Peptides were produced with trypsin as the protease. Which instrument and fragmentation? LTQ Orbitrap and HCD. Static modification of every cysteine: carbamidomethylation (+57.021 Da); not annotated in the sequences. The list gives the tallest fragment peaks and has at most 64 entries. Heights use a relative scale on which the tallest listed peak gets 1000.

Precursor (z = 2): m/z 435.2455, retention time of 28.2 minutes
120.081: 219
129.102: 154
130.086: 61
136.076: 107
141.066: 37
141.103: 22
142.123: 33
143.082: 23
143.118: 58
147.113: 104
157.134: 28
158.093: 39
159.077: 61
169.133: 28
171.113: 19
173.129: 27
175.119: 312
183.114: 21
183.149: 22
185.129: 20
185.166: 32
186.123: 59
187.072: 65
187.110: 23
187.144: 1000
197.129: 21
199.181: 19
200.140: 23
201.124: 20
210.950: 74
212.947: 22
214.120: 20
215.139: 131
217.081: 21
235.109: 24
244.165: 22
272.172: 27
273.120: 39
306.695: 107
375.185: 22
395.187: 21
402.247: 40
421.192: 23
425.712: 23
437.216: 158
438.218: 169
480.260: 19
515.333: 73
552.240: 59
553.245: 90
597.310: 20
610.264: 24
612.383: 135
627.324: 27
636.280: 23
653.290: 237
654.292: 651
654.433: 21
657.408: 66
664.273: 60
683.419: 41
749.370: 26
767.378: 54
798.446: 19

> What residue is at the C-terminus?
Arginine (R)

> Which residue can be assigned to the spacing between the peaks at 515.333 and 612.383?
Gap: 97.050 | Match: proline (P) | Residue mass: 97.053

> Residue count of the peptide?
8 residues long.

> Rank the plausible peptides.
ADAPLNIR
Reliability: confident

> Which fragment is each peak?
y1 at 175.12; y3 at 402.25; y4 at 515.33; y5 at 612.38; y5^2+ at 306.70; y6 at 683.42; y7 at 798.45; b2 at 187.07; y1-NH3 at 158.09; a2 at 159.08